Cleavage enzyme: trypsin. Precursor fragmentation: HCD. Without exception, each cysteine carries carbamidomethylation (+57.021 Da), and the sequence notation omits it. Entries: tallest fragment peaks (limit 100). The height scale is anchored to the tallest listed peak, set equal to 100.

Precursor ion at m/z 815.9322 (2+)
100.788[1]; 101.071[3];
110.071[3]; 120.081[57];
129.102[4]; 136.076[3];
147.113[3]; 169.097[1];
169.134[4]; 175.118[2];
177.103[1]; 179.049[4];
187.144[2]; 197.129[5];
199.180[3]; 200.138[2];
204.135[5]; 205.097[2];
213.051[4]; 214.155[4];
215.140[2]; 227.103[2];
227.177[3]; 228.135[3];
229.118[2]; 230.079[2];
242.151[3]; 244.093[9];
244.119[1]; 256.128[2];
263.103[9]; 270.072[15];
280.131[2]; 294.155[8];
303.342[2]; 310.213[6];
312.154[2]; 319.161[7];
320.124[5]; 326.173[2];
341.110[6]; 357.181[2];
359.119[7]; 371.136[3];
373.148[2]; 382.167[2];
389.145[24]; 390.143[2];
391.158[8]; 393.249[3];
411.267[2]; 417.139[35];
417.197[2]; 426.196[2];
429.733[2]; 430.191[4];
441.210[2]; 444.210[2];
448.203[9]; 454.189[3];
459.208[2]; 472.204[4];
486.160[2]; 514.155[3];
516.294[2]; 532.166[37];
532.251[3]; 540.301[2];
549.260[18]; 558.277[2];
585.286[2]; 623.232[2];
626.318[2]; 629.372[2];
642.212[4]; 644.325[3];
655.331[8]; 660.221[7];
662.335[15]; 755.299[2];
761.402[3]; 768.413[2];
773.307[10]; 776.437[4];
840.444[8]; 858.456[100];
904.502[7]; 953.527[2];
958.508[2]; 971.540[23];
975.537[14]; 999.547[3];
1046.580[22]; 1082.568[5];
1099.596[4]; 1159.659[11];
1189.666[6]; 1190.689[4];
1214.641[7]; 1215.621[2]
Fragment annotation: [(101.071, "immonium Q"), (120.081, "immonium F"), (175.118, "y1"), (341.110, "b3-H2O"), (359.119, "b3"), (444.210, "a4"), (454.189, "b4-H2O"), (472.204, "b4"), (516.294, "y4"), (585.286, "b5"), (629.372, "y5"), (776.437, "y6"), (904.502, "y7"), (958.508, "y8-NH3"), (975.537, "y8"), (1046.580, "y9"), (1159.659, "y10")]
Peptide call: EDNLLAAQFLNNLR
Certainty: 0.98
Modified residues: none; Formula: C71H115N21O23; Precursor error: +1.5 ppm; Intensity explained: 22%; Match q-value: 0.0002; Order not shown by the fragments: E1-N3, N11-L13